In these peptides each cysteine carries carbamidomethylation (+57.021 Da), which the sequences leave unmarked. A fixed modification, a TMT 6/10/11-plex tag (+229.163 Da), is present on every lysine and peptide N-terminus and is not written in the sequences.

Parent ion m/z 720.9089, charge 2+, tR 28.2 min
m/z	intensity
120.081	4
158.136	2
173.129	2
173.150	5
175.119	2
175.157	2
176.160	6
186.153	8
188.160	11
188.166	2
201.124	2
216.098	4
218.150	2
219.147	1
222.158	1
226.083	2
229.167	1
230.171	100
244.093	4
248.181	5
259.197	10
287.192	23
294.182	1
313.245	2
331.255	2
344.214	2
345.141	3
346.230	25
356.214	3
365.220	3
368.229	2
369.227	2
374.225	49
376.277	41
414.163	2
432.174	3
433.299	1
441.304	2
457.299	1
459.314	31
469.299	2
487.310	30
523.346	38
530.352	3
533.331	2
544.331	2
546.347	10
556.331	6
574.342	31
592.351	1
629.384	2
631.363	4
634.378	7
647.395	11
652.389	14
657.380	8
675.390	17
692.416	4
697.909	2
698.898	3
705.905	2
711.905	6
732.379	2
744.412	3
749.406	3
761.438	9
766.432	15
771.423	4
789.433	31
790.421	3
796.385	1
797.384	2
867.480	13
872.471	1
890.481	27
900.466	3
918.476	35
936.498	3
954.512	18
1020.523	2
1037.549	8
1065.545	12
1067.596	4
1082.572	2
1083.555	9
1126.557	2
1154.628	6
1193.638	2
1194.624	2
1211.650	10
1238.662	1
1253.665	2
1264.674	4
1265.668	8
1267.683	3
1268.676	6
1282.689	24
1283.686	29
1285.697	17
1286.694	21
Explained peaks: 376.28 [y1 +K]; 523.35 [y2 +F]; 652.39 [y3 +E]; 766.43 [y4 +N]; 867.48 [y5 +T]; 954.51 [y6 +S]; 1067.60 [y7 +L]; 1154.63 [y8 +S]; 287.19 [b1 +G]; 374.23 [b2 +S]; 487.31 [b3 +L]; 574.34 [b4 +S]; 675.39 [b5 +T]; 789.43 [b6 +N]; 918.48 [b7 +E]; 1065.55 [b8 +F]; 634.38 [y3-18]; 749.41 [y4-17]; 936.50 [y6-18]; 356.21 [b2-18]; 469.30 [b3-18]; 556.33 [b4-18]; 657.38 [b5-18]; 771.42 [b6-18]; 900.47 [b7-18]; 259.20 [a1]; 346.23 [a2]; 459.31 [a3]; 546.35 [a4]; 647.40 [a5]; 761.44 [a6]; 890.48 [a7]; 1037.55 [a8]; 711.91 [precursor-18^2]; 173.13 [int(SL-28)]; 201.12 [int(SL)]; 216.10 [int(TN)]; 226.08 [int(NE-18)]; 244.09 [int(NE)]; 345.14 [int(TNE)]; 432.17 [int(STNE)]; 120.08 [immonium F]; 230.17 [whole tag]
Matches:
* GSLSTNEFK | 0.99
Elemental formula: C58[13C]8H107N13[15N]2O20
Error: +0.5 ppm
Matched intensity: 73%
Bonds covered: 8 of 8
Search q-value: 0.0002
Order not fixed by the main ion series: none

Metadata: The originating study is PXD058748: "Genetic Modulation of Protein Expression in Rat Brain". Sample organism: Rattus norvegicus. Recorded for this sample: material: whole brain. The peptides come from proteins digested with trypsin. The peptide ions were fragmented by HCD; the mass spectrometer was Orbitrap Fusion.